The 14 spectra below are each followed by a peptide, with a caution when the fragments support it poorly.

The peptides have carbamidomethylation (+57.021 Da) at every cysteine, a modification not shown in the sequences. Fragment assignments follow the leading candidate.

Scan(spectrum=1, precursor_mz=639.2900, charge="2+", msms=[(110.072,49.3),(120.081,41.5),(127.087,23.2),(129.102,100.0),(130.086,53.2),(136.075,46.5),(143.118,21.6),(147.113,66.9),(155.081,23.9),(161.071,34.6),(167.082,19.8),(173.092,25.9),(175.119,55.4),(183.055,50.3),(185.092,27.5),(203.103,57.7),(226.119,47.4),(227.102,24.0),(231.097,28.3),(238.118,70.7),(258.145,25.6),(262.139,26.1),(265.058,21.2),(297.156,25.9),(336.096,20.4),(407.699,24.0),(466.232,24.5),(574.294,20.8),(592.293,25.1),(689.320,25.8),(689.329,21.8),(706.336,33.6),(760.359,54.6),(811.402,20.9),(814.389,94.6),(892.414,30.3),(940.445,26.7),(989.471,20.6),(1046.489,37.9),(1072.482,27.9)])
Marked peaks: 147.113: y1 +K, 592.293: y5, 706.336: y6 +N, 892.414: y7 +W, 989.471: y8 +P, 1046.489: y9 +G, 231.097: b2 +TE, 129.102: y1-H2O, 130.086: y1-NH3, 203.103: a2
Candidate: TEGPWNTENTK with an M+1 precursor (prob. 90%)
Calculated mass: 1275.5731 Da; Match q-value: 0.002

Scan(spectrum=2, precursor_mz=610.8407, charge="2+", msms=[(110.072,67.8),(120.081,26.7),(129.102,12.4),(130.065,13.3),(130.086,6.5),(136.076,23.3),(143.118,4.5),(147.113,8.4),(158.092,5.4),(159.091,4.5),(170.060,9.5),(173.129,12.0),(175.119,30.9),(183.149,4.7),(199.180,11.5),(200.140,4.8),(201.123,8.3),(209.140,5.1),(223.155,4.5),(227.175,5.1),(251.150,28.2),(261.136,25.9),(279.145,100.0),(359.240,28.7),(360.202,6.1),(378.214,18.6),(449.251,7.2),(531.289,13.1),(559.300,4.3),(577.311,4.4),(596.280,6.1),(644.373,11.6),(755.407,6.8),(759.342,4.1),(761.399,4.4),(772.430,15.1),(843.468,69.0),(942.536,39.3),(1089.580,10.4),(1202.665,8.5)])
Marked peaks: 175.119: y1 +R, 359.240: y3 +AL, 531.289: y5 +GD, 644.373: y6 +I, 772.430: y7 +Q, 843.468: y8 +A, 942.536: y9 +V, 279.145: b2 +(fo)-IH, 378.214: b3 +V, 449.251: b4 +A, 577.311: b5 +Q, 158.092: y1-NH3, 755.407: y7-NH3, 261.136: b2-H2O, 360.202: b3-H2O, 559.300: b5-H2O, 251.150: a2, 110.072: imm. H
Candidate: (fo)-IHVAQIGDALR (prob. 85%)
Calculated mass: 1219.6673 Da; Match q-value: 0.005

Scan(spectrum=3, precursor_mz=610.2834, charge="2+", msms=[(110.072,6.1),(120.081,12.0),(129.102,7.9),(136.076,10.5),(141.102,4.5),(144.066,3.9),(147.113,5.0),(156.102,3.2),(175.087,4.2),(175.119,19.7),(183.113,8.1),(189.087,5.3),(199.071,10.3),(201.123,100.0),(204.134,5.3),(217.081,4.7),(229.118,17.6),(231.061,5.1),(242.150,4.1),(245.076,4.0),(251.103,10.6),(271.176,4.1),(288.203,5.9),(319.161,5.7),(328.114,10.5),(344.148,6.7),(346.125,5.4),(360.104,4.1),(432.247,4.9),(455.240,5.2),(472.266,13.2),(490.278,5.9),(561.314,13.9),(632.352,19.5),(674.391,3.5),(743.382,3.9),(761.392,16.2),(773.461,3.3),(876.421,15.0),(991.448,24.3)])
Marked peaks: 175.119: y1 +R, 288.203: y2 +I, 490.278: y3 +W(ox), 561.314: y4 +A, 632.352: y5 +A, 761.392: y6 +E, 876.421: y7 +D, 991.448: y8 +D, 229.118: b2 +DL, 344.148: b3 +D, 271.176: y2-NH3, 472.266: y3-H2O, 743.382: y6-H2O, 201.123: a2, 217.081: internal DE-CO, 231.061: internal DD, 245.076: internal DE, 360.104: internal DDE
Candidate: DLDDEAAW(ox)IR (prob. 90%)
Calculated mass: 1218.5517 Da; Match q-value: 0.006

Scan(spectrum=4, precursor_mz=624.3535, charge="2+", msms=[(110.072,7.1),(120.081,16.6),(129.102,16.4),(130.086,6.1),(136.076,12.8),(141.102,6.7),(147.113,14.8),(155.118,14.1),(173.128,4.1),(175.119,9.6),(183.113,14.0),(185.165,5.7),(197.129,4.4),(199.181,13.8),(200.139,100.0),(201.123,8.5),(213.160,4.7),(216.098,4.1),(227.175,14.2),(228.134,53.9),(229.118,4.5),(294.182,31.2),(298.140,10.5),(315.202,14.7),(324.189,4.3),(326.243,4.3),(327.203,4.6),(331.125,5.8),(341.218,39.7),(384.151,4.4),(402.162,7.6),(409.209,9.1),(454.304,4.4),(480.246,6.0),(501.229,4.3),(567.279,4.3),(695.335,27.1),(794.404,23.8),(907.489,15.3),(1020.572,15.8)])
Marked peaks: 147.113: y1 +K, 294.182: y2 +F, 409.209: y3 +D, 480.246: y4 +A, 567.279: y5 +S, 695.335: y7 +AG, 794.404: y8 +V, 907.489: y9 +L, 1020.572: y10 +L, 228.134: b2 +NI, 341.218: b3 +L, 454.304: b4 +L, 129.102: y1-H2O, 130.086: y1-NH3, 324.189: b3-NH3, 200.139: a2, 185.165: internal LV-CO, 199.181: internal IL-CO, 213.160: internal LV, 216.098: internal AGS, 227.175: internal IL, 326.243: internal LLV, 331.125: internal GSAD, 120.081: imm. F
Candidate: NILLVAGSADFK (prob. 99%)
Calculated mass: 1246.6921 Da; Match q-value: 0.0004; Cleavage: one end was not made by the enzyme

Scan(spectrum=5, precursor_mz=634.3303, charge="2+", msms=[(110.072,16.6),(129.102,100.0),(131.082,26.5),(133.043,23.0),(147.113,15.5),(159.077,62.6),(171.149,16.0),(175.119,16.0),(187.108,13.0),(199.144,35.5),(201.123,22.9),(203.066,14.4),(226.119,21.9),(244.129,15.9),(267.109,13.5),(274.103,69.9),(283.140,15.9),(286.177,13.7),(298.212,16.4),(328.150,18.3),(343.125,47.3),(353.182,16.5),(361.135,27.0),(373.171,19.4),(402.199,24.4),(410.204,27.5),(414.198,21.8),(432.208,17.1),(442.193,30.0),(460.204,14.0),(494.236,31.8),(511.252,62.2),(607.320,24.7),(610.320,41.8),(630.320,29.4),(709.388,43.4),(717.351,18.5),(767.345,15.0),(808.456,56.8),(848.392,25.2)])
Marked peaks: nothing assigned
Candidate: unassigned

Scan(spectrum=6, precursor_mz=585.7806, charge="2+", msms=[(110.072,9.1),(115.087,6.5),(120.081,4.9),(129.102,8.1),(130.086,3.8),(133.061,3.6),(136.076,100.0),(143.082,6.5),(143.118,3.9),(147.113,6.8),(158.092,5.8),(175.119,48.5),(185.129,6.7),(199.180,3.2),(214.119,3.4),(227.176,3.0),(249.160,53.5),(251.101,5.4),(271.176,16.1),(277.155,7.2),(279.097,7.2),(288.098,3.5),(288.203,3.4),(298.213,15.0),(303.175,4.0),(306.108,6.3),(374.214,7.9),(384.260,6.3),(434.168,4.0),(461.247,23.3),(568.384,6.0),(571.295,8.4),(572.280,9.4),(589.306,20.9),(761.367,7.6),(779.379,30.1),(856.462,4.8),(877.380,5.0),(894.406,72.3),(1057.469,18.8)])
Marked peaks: 175.119: y1 +R, 303.175: y2 +Q, 374.214: y3 +A, 461.247: y4 +S, 589.306: y5 +Q, 779.379: y6 +W(kyn), 894.406: y7 +D, 1057.469: y8 +Y, 277.155: b2 +LY, 158.092: y1-NH3, 571.295: y5-H2O, 572.280: y5-NH3, 761.367: y6-H2O, 877.380: y7-NH3, 249.160: a2, 251.101: internal YD-CO, 279.097: internal YD, 306.108: internal DW(kyn), 434.168: internal DW(kyn)Q, 136.076: imm. Y
Candidate: LYDW(kyn)QSAQR (prob. 90%)
Calculated mass: 1169.5465 Da; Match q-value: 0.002

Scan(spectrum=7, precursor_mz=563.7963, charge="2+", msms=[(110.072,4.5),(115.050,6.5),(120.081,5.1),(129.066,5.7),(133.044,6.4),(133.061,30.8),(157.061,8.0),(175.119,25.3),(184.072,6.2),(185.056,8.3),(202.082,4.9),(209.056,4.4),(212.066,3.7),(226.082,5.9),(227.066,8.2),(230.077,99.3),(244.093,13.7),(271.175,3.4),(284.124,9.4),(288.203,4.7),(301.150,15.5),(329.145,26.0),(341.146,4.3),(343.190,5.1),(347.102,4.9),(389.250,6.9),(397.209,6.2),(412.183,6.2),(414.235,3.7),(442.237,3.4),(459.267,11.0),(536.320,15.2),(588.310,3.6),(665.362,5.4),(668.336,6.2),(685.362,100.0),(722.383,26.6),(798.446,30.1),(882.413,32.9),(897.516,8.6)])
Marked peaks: 175.119: y1 +R, 459.267: y4 +NAV, 588.310: y5 +E, 685.362: y6 +P, 798.446: y7 +L, 897.516: y8 +V, 230.077: b2 +NN(deam), 329.145: b3 +V, 212.066: b2-H2O, 202.082: a2, 301.150: a3, 226.082: internal EN-H2O, 244.093: internal EN, 341.146: internal PEN, 412.183: internal PENA
Candidate: NN(deam)VLPENAVR (prob. 60%) / N(deam)NVLPENAVR (prob. 35%)

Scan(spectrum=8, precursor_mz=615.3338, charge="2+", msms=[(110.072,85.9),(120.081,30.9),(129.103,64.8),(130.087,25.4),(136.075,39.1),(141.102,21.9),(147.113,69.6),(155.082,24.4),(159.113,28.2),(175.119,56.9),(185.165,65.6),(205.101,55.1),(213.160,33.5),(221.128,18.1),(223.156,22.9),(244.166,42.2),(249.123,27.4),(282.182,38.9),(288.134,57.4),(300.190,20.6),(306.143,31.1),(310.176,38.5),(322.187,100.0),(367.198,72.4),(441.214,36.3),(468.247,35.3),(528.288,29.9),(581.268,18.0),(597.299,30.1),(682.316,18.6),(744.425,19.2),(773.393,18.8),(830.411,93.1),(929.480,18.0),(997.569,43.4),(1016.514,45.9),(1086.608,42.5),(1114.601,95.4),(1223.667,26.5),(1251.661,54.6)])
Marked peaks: 175.119: y1 +R, 528.288: y6, 773.393: y9 +GST, 830.411: y10 +G, 929.480: y11 +V, 1016.514: y12 +S, 213.160: b2 +VL, 300.190: b3 +S, 282.182: b3-H2O, 185.165: a2
Candidate: VLSVGGSTPGAGAR with an M+1 precursor (prob. 90%)
Calculated mass: 1227.6571 Da; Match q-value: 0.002

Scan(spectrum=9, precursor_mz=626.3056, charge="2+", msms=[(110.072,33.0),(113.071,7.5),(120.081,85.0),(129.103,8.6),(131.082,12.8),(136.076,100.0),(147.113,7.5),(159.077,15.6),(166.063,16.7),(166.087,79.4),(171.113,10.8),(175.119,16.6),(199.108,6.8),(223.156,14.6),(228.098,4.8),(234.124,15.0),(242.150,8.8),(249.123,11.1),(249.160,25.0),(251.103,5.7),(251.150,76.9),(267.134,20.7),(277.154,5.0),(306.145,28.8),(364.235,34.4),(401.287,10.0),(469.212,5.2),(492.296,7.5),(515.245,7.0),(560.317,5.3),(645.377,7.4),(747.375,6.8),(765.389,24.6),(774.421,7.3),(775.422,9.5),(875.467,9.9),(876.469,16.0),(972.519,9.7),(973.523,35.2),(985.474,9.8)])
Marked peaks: 166.087: y1 +F, 267.134: y2 +T, 251.150: b2 +LH, 364.235: b3 +L, 492.296: b4 +Q, 765.389: b7 +GTD, 985.474: b9 +YG, 249.123: y2-H2O, 306.145: y3-H2O, 469.212: y4-H2O, 747.375: b7-H2O, 223.156: a2, 131.082: internal GT-CO, 159.077: internal GT, 242.150: internal LQ, 110.072: imm. H, 120.081: imm. F, 136.076: imm. Y
Candidate: LHLQGTDYGTF (prob. 99%)
Calculated mass: 1250.5932 Da; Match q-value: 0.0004; Cleavage: one end was not made by the enzyme

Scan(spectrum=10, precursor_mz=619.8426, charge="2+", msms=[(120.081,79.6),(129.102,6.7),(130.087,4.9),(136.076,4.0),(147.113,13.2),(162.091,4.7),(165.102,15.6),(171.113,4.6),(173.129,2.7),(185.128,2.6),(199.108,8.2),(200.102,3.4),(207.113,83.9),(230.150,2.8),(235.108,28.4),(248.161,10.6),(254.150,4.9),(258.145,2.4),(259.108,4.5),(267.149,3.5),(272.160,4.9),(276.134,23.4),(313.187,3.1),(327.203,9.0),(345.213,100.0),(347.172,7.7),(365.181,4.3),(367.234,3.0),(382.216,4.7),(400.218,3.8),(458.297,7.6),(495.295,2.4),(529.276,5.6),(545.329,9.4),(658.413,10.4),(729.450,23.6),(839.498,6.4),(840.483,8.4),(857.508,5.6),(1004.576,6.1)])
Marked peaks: 147.113: y1 +K, 248.161: y2 +T, 345.213: y3 +P, 458.297: y4 +I, 545.329: y5 +S, 658.413: y6 +L, 729.450: y7 +A, 857.508: y8 +Q, 1004.576: y9 +F, 235.108: b2 +SF, 129.102: y1-H2O, 130.087: y1-NH3, 230.150: y2-H2O, 327.203: y3-H2O, 839.498: y8-H2O, 840.483: y8-NH3, 207.113: a2, 171.113: internal PT-CO, 185.128: internal AL, 199.108: internal PT, 200.102: internal QA, 254.150: internal ALS-H2O, 272.160: internal ALS, 276.134: internal FQ, 313.187: internal QAL, 347.172: internal FQA, 400.218: internal QALS, 120.081: imm. F
Candidate: SFFQALSIPTK (prob. 99%)
Calculated mass: 1237.6707 Da; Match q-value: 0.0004; Cleavage: one end was not made by the enzyme

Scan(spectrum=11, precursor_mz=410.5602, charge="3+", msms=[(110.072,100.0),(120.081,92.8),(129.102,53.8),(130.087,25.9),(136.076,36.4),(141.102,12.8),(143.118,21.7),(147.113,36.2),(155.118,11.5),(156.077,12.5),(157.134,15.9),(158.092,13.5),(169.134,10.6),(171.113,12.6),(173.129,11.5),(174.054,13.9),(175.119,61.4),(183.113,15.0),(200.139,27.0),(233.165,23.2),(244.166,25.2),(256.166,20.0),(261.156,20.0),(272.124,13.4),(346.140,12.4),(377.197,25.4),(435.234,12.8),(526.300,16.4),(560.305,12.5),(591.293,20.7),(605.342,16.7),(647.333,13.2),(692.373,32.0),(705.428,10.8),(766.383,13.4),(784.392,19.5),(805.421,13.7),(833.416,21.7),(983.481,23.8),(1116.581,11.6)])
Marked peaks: 175.119: y1 +R, 377.197: y3 +MA, 591.293: y5 +VD, 805.421: y7 +TL, 526.300: b5, 158.092: y1-NH3
Candidate: KPAQTLVDMAR (prob. 98%)
Calculated mass: 1228.6598 Da; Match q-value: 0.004; Cleavage: one end was not made by the enzyme

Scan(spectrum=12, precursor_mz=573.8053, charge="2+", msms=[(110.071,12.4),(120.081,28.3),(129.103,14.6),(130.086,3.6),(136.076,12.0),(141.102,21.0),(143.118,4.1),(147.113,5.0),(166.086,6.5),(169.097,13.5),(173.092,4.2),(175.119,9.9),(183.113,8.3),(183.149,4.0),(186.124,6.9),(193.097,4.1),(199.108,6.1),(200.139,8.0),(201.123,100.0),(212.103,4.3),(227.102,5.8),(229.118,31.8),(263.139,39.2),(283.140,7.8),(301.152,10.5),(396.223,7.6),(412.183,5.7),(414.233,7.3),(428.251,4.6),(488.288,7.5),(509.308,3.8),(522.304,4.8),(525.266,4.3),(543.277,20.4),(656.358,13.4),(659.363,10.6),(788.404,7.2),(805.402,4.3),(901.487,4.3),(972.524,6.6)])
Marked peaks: 166.086: y1 +F, 263.139: y2 +P, 805.402: y7, 229.118: b2 +DL, 201.123: a2, 186.124: internal GK, 199.108: internal EP-CO, 227.102: internal EP, 301.152: internal DGK, 414.233: internal LDGK, 428.251: internal GKLE, 120.081: imm. F
Candidate: DLLDGKLEPF (prob. 60%)

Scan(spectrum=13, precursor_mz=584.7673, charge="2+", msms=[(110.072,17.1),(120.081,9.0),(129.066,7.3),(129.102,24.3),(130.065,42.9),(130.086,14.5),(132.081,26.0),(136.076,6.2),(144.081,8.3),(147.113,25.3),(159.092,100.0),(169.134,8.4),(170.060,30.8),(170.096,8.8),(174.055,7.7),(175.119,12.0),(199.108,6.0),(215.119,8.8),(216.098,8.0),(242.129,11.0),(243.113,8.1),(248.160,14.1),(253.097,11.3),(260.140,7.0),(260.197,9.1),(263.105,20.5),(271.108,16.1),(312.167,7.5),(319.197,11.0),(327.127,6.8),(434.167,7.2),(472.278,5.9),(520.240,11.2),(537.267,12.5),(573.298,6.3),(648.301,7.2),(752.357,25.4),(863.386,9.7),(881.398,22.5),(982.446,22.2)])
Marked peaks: 147.113: y1 +K, 248.160: y2 +T, 319.197: y3 +A, 537.267: y4 +W(diox), 752.357: y6 +SQ, 881.398: y7 +E, 982.446: y8 +T, 129.102: y1-H2O, 130.086: y1-NH3, 520.240: y4-NH3, 648.301: y5-NH3, 863.386: y7-H2O, 260.140: a2, 216.098: internal SQ, 434.167: internal SQW(diox), 159.092: imm. W
Candidate: WTESQW(diox)ATK (prob. 90%)
Calculated mass: 1167.5197 Da; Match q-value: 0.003

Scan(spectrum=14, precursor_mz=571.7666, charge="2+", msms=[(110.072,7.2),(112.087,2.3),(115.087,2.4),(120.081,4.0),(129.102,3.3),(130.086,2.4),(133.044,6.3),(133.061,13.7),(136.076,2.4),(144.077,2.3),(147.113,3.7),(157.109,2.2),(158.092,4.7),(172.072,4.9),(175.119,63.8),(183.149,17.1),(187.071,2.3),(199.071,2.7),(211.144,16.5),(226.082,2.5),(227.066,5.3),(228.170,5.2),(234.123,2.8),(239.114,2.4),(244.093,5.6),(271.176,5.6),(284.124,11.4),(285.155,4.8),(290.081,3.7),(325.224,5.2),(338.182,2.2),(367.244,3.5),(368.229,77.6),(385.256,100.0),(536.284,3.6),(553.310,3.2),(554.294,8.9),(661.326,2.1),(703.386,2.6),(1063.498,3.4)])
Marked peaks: 133.061: y1 +N, 172.072: b2 +NG, 285.155: b3 +L, 244.093: y2-H2O, 703.386: b7-H2O, 144.077: a2, 110.072: imm. H, 133.044: imm. C(cam)
Candidate: NGLVHTVCEN (prob. 35%)

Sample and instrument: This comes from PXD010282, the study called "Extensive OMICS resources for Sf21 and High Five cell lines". Species listed for the study: Spodoptera frugiperda and Trichoplusia ni. The proteins underwent trypsin digestion. Fragment peaks have been charge-reduced to 1+ wherever their charge could be determined.